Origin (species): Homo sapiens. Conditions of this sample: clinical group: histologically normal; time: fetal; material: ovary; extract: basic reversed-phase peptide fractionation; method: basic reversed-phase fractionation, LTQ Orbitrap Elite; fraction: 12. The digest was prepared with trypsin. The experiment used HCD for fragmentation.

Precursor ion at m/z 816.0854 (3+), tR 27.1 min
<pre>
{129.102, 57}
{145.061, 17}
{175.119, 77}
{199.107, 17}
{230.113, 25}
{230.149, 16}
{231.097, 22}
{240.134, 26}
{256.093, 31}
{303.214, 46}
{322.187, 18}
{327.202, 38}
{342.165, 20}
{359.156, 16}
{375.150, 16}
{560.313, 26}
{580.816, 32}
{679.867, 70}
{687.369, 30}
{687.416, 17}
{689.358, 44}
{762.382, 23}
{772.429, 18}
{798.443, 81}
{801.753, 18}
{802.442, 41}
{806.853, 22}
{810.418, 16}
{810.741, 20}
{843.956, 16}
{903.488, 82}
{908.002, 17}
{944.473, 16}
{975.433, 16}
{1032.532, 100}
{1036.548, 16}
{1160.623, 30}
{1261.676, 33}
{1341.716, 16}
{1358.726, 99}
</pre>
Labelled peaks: 175.119 = y1 | 303.214 = y2 | 560.313 = y4 | 689.358 = y5 | 802.442 = y6 | 903.488 = y7 | 1032.532 = y8 | 1160.623 = y9 | 580.816 = y9++ | 1261.676 = y10 | 1358.726 = y11 | 679.867 = y11++ | 843.956 = y14++ | 908.002 = y15++ | 1036.548 = y17++ | 145.061 = b1 | 375.150 = b3 | 975.433 = b8 | 256.093 = b2-H2O | 199.107 = int(PT) | 230.113 = int(TQ) | 230.149 = int(TK) | 231.097 = int(ET) | 327.202 = int(PTK) | 359.156 = int(ETQ)
Peptide candidates:
* [+43.0058]-TETQEKNTLPTKETIEQEKR: 99%
Elemental formula: C101H172N30O40; From protein: Thymosin beta-10 (TMSB10, P63313); Location: 21-40; Protein's organism: Homo sapiens; Order taken from the database: E2-T3, Q4-E5, N7-T8, Q17-E18